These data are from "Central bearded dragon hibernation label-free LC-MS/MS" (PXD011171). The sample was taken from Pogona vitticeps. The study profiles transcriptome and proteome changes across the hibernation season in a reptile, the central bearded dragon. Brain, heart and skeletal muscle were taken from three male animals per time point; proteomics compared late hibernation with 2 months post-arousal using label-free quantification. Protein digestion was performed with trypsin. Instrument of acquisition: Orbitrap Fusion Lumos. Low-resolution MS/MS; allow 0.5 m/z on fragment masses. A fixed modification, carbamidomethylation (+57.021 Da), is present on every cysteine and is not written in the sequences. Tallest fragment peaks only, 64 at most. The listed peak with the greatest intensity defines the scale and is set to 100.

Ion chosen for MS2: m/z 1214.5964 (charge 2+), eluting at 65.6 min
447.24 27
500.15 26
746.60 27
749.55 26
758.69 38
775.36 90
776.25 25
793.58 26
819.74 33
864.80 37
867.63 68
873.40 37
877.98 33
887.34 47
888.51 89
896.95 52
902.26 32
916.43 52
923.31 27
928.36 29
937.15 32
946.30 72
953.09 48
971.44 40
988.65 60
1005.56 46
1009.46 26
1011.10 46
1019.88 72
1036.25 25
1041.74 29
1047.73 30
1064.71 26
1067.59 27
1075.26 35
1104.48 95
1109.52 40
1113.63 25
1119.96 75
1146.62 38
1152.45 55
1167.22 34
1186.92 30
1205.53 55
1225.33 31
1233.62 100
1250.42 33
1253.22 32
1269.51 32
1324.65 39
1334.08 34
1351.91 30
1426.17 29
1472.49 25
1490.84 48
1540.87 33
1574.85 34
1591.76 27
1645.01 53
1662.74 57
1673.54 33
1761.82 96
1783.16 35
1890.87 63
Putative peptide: MDVTAKELTDEKETAVEFLSTA
Posterior probability: 0.99
Not ruled out: -
Elemental formula: C104H170N24O40S; Precursor mass error: +2.3 ppm; Matched intensity: 34%; Cleavages seen: 11 of 21; Source protein: Malate dehydrogenase (MDH1, A0A6J0UFW8); Residues: 313-334; Species: Pogona vitticeps; Neutral mass: 2427.178 Da; Order not shown by the fragments: M1-T4, A5-E7, T9-D10, F18-A22
Peaks accounted for: 1233.62 is b11; 1761.82 is b16; 1104.48 is b10; 775.36 is b7; 888.51 is b8; 1890.87 is b17; 1662.74 is b15; 1205.53 is precursor-H2O^2; 1490.84 is b13; 971.44 is b9-H2O; 1324.65 is y12; 1540.87 is y14; 1591.76 is b14; 447.24 is b4; 1067.59 is y10; 500.15 is b5-H2O; 776.25 is b7 isotope